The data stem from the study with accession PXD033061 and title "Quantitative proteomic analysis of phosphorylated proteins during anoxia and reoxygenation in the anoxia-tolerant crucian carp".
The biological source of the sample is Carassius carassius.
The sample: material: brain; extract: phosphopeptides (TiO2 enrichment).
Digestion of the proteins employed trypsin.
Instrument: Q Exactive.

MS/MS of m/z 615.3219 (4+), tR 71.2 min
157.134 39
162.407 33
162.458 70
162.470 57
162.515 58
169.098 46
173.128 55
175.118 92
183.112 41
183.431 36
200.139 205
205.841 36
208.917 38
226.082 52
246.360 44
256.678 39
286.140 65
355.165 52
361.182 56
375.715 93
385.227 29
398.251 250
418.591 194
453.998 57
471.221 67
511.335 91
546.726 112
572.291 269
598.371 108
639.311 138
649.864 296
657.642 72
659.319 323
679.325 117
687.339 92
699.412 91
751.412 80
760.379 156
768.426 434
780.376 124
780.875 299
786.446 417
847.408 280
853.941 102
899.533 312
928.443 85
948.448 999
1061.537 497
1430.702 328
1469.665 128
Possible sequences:
* RLQLSTSLEGPSQITSTSPYHR (prob. 99%)
Precursor mass error: -1.1 ppm
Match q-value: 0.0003
Protein: Calcium/calmodulin-dependent protein kinase type 1-like isoform X1 (LOC113050320, A0A6P6K999)
Protein positions: 319-340
Observed mass: 2457.258 Da
Stretches of unproven order: R1-Q3, P11-Q13, P19-H21
Annotated peaks:
175.118	y(1)
286.140	int TSP
398.251	b(3)
511.335	b(4)
572.291	y(4)
598.371	b(5)
659.319	y(5)
687.339	y(12)^2
699.412	b(6)
760.379	y(6)
768.426	b(7)-H2O
780.376	y(14)^2
786.446	b(7)
847.408	y(7)
899.533	b(8)
948.448	y(8)
1061.537	y(9)
1430.702	y(13)